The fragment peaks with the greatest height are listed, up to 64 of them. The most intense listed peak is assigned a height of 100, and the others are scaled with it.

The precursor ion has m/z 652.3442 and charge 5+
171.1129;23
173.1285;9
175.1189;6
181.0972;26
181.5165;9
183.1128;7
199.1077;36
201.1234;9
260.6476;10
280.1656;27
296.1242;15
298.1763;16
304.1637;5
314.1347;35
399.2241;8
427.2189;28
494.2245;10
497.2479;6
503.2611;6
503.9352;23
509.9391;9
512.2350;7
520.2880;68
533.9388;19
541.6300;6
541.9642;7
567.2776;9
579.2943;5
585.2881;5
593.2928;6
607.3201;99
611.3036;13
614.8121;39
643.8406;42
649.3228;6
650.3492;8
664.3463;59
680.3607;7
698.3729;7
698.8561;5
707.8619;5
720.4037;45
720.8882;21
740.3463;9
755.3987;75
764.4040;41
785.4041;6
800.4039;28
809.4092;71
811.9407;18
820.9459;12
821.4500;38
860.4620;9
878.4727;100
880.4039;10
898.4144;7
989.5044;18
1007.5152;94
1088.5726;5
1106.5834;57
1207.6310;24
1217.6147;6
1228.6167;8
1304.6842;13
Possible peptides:
1. DKTEALRVDEAVLSIPTDPTVEGTLSPTFR (0.99)
PTMs: none | Monoisotopic mass: 3256.6827 Da | Mass error: +0.6 ppm | Protein match: Tektin (CHLREDRAFT_24358, A8J8F6) | Protein's organism: Chlamydomonas reinhardtii
Annotation:
int. AV: 171.1129
int. LS-CO: 173.1285
y1: 175.1189
int. PT-H2O: 181.0972
int. LS-H2O: 183.1128
int. PT: 199.1077
int. LS: 201.1234
y4++: 260.6476
int. SIP-H2O: 280.1656
int. PTD-H2O: 296.1242
int. SIP: 298.1763
y5++: 304.1637
int. PTD: 314.1347
int. SIPT: 399.2241
int. IPTD: 427.2189
y4-NH3: 503.2611
b14+++: 509.9391
int. PTDPT: 512.2350
y4: 520.2880
b10++: 579.2943
int. PTVEGT: 585.2881
y5: 607.3201
int. PTDPTV: 611.3036
b11++: 614.8121
y12-H2O++: 643.8406
b12++: 664.3463
y6: 720.4037
b13++: 720.8882
b14-H2O++: 755.3987
b14++: 764.4040
y15-H2O++: 800.4039
y15++: 809.4092
b15-H2O++: 811.9407
b15++: 820.9459
y7: 821.4500
y8-H2O: 860.4620
y8: 878.4727
y9-H2O: 989.5044
y9: 1007.5152
y10-H2O: 1088.5726
y10: 1106.5834
y11: 1207.6310
b11: 1228.6167
y12: 1304.6842

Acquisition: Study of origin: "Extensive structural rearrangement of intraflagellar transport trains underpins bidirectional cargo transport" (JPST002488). The sample derives from Chlamydomonas reinhardtii. The sample: strain: CC-4422 (dhc1b-3, mt+); genotype: dhc1b-3 temperature-sensitive dynein-2 heavy chain mutant; material: cilia; treatment: 34 °C for 10 hours, in situ DSSO cross-linking; medium: Tris-acetate-phosphate (TAP); extract: DSSO cross-linked peptides, size exclusion chromatography fraction; fraction: SEC B2. Protease used: trypsin. MS/MS acquired on Orbitrap Eclipse.